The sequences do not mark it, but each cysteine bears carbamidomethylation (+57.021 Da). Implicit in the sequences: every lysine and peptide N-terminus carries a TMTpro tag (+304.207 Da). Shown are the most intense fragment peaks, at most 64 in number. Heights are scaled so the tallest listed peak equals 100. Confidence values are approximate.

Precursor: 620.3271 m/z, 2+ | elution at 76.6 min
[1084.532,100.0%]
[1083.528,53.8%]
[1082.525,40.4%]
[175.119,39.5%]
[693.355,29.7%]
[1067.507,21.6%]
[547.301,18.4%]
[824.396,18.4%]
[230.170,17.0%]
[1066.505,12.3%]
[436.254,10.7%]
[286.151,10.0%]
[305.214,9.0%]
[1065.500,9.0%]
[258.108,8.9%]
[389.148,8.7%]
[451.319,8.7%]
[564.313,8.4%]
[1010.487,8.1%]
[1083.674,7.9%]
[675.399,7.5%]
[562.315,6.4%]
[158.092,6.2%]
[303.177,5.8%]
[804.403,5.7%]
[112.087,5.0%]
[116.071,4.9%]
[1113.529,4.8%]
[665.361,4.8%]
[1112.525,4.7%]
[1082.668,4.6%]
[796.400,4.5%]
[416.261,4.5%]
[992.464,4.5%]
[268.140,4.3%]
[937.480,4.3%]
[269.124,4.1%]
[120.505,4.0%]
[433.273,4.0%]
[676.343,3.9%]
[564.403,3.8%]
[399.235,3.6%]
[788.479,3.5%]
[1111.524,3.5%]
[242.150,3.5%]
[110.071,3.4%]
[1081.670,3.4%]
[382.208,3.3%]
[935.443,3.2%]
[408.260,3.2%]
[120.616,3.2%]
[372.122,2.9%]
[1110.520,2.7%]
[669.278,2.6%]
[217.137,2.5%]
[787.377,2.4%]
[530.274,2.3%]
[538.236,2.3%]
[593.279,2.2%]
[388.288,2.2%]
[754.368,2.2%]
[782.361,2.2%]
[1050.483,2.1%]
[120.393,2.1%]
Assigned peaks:
y1 +R 175.119
y2 +Q 303.177
y3 +L 416.261
y4 +M 547.301
y5 +E 676.343
y6 +Q 804.403
b1 +M 436.254
b2 +Q 564.313
b3 +E 693.355
b4 +M 824.396
b5 +L 937.480
y1-NH3 158.092
y2-NH3 286.151
y3-NH3 399.235
y4-NH3 530.274
y6-NH3 787.377
a1 408.260
a3 665.361
a4 796.400
internal QEM 389.148
immonium R-NH3 112.087
whole tag 305.214
Proposed sequence: MQEMLQR
ID confidence: 0.99
PTMs: only the fixed ones
Calculated monoisotopic mass: 1238.6436 Da
Mass error: -3.2 ppm
Intensity explained: 34%
Bond coverage: 6 of 6
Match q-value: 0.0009
Neutral mass: 1238.640 Da
Residues the ladder does not order: none

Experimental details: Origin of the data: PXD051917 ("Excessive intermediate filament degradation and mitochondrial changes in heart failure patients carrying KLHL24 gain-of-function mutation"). The sample was obtained from Homo sapiens. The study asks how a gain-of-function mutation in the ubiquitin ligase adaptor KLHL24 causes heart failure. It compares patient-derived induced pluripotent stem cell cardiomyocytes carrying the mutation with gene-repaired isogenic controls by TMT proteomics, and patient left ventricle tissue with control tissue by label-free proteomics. Enzyme: trypsin. Fragmentation by HCD; spectra measured on Orbitrap Exploris 480.